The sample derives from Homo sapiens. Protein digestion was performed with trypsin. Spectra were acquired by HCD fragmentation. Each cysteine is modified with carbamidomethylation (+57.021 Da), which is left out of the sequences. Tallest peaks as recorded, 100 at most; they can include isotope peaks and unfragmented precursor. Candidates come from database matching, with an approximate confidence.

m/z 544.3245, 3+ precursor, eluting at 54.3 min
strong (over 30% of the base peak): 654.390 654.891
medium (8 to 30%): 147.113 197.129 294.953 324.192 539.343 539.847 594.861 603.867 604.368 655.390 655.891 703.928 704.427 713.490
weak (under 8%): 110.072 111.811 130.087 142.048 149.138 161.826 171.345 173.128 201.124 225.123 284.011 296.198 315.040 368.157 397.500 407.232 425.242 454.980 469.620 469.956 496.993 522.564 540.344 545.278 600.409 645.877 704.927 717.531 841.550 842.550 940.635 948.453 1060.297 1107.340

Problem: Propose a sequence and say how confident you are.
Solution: [-17.0265]-QIVTEHVQLLQVIK (prob. 99%)

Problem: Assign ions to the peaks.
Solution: y11++ at 654.390, y11++ M+1 at 654.891, y11++ M+2 at 655.390, y10++ at 603.867, y12++ at 703.928, y10++ M+1 at 604.368, y12++ M+1 at 704.427, y9++ at 539.343, a2 at 197.129, b3 at 324.192, y10-H2O++ at 594.861, y9++ M+1 at 539.847, y6 at 713.490, y11++ M+3 at 655.891, y1 at 147.113, b4 at 425.242, a3 at 296.198, y12+++ at 469.620, y5 at 600.409, int(VT-CO) at 173.128, int(TEH) at 368.157, y9++ M+2 at 540.344, int(VT) at 201.124, y12+++ M+1 at 469.956, y7 M+1 at 842.550, y8 at 940.635, y7 at 841.550, b2 at 225.123, y12++ M+2 at 704.927, y11-NH3++ at 645.877, b4-H2O at 407.232, y1-NH3 at 130.087, imm(H) at 110.072